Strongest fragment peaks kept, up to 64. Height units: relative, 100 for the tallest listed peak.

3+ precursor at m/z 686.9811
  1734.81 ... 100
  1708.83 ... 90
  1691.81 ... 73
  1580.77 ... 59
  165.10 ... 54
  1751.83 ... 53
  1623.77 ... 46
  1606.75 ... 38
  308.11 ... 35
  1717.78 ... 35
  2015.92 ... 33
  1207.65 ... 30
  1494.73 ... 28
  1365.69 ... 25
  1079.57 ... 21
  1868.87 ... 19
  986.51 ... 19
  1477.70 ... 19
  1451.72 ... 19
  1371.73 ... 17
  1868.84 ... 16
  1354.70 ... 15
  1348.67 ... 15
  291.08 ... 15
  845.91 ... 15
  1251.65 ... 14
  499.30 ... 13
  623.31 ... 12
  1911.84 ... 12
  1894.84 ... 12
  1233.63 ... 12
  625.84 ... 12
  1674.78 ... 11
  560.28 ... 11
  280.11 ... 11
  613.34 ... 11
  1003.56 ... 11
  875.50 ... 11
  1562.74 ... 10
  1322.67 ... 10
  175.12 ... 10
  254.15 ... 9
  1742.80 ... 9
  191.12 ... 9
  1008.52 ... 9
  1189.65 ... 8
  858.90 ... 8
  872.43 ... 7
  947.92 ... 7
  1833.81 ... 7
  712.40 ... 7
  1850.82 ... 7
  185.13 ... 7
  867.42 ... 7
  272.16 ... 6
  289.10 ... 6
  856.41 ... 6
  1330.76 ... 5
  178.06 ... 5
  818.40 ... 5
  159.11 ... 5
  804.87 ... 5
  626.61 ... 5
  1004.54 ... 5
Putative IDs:
* FC(cam)QEEDK(carb)ATQRPYTSR (prob. 80%)
Precursor neutral mass: 2057.921 Da
Matched peaks: y1 at 175.12; a2 at 280.11; b2 at 308.11; y5 at 623.31; y10 2+ at 625.84; y14-H2O 2+ at 867.42; y15-NH3 2+ at 947.92; y8 at 1008.52; y9 at 1079.57; y10-NH3 at 1233.63; y11-NH3 at 1348.67; y11 at 1365.69; y12-NH3 at 1477.70; y12 at 1494.73; y13-NH3 at 1606.75; y13 at 1623.77; y14-NH3 at 1734.81; y14 at 1751.83; y15-NH3 at 1894.84; y15 at 1911.84

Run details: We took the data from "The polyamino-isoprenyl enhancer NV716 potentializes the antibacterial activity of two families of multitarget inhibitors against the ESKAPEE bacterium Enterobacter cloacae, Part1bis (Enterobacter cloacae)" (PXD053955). The sample was obtained from Enterobacter cloacae. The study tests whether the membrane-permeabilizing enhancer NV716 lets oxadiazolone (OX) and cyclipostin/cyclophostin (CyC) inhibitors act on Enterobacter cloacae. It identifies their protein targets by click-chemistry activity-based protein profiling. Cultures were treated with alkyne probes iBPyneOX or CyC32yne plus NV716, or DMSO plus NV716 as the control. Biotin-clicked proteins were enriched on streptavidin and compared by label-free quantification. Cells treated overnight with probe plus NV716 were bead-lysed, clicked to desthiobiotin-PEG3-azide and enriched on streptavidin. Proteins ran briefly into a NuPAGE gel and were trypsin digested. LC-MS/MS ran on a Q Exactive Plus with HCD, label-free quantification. Sample conditions: strain: ATCC 23355; material: cell lysate; extract: streptavidin enrichment of click-labelled proteins. Protease for the digest: trypsin. What were the spectra measured on? Q Exactive Plus. Where isotope peaks gave a fragment's charge, it was converted to its singly charged m/z.